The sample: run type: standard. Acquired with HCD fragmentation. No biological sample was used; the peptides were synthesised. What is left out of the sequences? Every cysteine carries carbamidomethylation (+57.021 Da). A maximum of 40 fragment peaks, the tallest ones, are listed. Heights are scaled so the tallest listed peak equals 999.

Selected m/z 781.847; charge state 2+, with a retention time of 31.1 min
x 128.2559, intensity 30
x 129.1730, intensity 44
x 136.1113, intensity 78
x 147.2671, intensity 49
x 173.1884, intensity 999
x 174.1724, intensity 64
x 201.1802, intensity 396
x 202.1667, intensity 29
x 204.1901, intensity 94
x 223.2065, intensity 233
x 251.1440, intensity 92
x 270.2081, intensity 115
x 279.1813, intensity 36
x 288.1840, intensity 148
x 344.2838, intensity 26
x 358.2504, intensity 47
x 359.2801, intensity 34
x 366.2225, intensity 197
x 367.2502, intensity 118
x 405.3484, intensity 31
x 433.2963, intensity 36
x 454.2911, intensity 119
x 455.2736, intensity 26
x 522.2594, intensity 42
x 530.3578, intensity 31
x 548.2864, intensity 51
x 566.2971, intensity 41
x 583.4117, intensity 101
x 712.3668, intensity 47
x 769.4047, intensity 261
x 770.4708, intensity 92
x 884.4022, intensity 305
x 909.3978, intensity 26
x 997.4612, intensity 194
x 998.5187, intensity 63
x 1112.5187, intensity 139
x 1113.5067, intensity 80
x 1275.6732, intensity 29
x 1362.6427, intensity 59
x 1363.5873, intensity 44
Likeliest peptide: SISYDLDGEESYGK (0.60)
Identified fragments: 997.4612 is y9